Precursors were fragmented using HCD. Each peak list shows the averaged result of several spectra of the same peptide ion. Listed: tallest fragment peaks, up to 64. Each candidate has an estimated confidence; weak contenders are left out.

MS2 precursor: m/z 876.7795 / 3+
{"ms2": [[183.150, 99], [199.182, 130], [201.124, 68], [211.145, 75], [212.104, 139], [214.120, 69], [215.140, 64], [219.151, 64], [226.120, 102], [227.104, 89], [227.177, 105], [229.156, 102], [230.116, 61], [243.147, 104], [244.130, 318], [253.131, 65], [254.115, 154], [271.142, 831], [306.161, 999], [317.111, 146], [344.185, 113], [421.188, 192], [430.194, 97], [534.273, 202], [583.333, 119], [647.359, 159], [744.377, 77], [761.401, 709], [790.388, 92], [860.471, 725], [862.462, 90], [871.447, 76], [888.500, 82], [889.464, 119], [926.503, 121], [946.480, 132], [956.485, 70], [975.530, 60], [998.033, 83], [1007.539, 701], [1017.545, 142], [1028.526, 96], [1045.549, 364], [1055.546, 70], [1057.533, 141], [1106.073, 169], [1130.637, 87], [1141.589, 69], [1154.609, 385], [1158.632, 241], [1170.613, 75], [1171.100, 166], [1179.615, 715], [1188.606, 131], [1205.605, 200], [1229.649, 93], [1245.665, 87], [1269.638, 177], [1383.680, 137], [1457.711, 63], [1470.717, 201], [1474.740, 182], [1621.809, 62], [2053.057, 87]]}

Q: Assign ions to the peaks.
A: 199.182 internal LL-CO, 201.124 internal LS, 214.120 internal VN, 227.177 internal LL, 243.147 a3, 253.131 b3-H2O, 254.115 b3-NH3, 271.142 b3, 306.161 y2, 317.111 internal SND, 421.188 y3, 430.194 internal LSND, 534.273 y4, 647.359 y5, 744.377 y6-NH3, 761.401 y6, 790.388 b7, 860.471 y7, 871.447 b8-H2O, 889.464 b8, 946.480 b9, 998.033 y17(2+), 1007.539 y8, 1017.545 a10, 1028.526 b10-NH3, 1045.549 b10, 1055.546 y18(2+), 1106.073 y19(2+), 1130.637 a11, 1154.609 y9, 1158.632 b11, 1171.100 y20-NH3(2+), 1179.615 y20(2+), 1245.665 b12, 1269.638 y10, 1383.680 y11, 1457.711 b14-NH3, 1470.717 y12, 1474.740 b14, 1621.809 b15

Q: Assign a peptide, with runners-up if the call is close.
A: NGVFTDRVGVLSNDFFVNLLDMR, 99%